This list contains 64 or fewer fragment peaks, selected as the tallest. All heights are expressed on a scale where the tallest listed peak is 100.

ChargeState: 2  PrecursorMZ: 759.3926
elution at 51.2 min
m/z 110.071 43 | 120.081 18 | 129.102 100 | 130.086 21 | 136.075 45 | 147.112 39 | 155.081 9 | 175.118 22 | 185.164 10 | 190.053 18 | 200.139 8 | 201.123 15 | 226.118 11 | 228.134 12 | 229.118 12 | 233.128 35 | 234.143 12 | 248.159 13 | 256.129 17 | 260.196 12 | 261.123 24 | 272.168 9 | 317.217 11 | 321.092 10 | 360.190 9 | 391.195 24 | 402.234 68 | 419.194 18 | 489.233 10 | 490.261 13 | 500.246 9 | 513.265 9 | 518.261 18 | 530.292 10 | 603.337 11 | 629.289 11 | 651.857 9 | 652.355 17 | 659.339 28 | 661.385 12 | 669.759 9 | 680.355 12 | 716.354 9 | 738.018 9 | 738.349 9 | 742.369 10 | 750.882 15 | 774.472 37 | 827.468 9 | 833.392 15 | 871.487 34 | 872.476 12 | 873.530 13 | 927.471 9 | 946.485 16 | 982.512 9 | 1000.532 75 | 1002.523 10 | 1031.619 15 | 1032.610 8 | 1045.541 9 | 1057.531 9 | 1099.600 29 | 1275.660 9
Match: TGPYVEIVEQPASK
Match confidence: almost certain
Mods: none
Elemental formula: C68H108N16O23
Calculated mass: 1516.7773 Da
Precursor mass error: -4.4 ppm
Explained intensity: 63%
Cleavages seen: 10 of 13
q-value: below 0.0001
Labelled peaks:
y1-H2O+: 129.102
y1-NH3+: 130.086
Imm-Y: 136.075
y1+: 147.112
int(GP): 155.081
int(VE-CO): 201.123
int(QP): 226.118
a3+: 228.134
int(VE): 229.118
int(PY-CO): 233.128
y2+: 234.143
b3+: 256.129
int(PY): 261.123
int(PYV): 360.190
a4+: 391.195
y4+: 402.234
b4+: 419.194
int(PYVE): 489.233
b5-H2O+: 500.246
y5-NH3+: 513.265
b5+: 518.261
y5+: 530.292
b6-H2O+: 629.289
y6+: 659.339
y12++: 680.355
b7-H2O+: 742.369
parent-NH3++: 750.882
y8+: 871.487
y9-H2O+: 982.512
y9+: 1000.532
y10+: 1099.600

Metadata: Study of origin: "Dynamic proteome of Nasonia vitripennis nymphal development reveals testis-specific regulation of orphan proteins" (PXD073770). Source species: Nasonia vitripennis. enzyme=trypsin. Instrument of acquisition: Q Exactive HF.